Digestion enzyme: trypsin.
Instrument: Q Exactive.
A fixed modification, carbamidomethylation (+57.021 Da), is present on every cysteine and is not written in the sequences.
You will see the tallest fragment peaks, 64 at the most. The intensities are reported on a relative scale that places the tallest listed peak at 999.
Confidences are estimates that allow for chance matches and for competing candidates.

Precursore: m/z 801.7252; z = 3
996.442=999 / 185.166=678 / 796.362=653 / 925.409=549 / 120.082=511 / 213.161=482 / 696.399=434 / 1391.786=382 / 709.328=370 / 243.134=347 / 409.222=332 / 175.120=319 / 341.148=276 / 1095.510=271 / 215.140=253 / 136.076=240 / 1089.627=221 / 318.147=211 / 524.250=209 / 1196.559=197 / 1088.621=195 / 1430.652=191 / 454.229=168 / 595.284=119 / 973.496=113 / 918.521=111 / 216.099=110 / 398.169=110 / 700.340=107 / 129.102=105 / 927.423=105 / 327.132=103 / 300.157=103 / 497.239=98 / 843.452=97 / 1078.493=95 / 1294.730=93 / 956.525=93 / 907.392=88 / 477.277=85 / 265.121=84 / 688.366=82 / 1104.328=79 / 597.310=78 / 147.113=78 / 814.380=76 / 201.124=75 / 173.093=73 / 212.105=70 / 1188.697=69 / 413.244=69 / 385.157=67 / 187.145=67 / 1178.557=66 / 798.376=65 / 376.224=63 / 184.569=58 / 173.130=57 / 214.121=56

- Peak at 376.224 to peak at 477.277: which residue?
  The residue matching the gap of 101.053 is threonine (T), residue mass 101.048.

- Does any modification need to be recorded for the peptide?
  No modification to report.

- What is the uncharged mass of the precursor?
  2402.154 Da; that is (m/z − 1.00728) times 3.

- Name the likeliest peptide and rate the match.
  IVYTPNDAVSFTVAESNADFSR, 0.99

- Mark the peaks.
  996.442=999 y(9) / 185.166=678 a(2) / 796.362=653 y(7) / 925.409=549 y(8) / 120.082=511 imm F / 213.161=482 b(2) / 696.399=434 none / 1391.786=382 none / 709.328=370 y(6) / 243.134=347 none / 409.222=332 y(3) / 175.120=319 y(1) / 341.148=276 none / 1095.510=271 y(10) / 215.140=253 none / 136.076=240 imm Y / 1089.627=221 none / 318.147=211 none / 524.250=209 y(4) / 1196.559=197 y(11) / 1088.621=195 none / 1430.652=191 y(13) / 454.229=168 none / 595.284=119 y(5) / 973.496=113 b(9) / 918.521=111 none / 216.099=110 none / 398.169=110 PNDA internal / 700.340=107 none / 129.102=105 none / 927.423=105 none / 327.132=103 PND internal / 300.157=103 VAE internal / 497.239=98 PNDAV internal / 843.452=97 none / 1078.493=95 y(10)-NH3 / 1294.730=93 none / 956.525=93 none / 907.392=88 y(8)-H2O / 477.277=85 b(4) / 265.121=84 YT internal / 688.366=82 b(6) / 1104.328=79 none / 597.310=78 none / 147.113=78 none / 814.380=76 none / 201.124=75 TV internal / 173.093=73 none / 212.105=70 PN internal / 1188.697=69 none / 413.244=69 none / 385.157=67 none / 187.145=67 none / 1178.557=66 y(11)-H2O / 798.376=65 none / 376.224=63 b(3) / 184.569=58 none / 173.130=57 TV-CO internal / 214.121=56 none

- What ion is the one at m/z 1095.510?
  m/z 1095.510 represents y(10), namely the last 10 residues (VAESNADFSR), charge 1+.

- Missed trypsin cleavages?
  Count: 0.

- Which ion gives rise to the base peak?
  Assignment for m/z 996.442: y(9), i.e. the last 9 residues (AESNADFSR), charge 1+.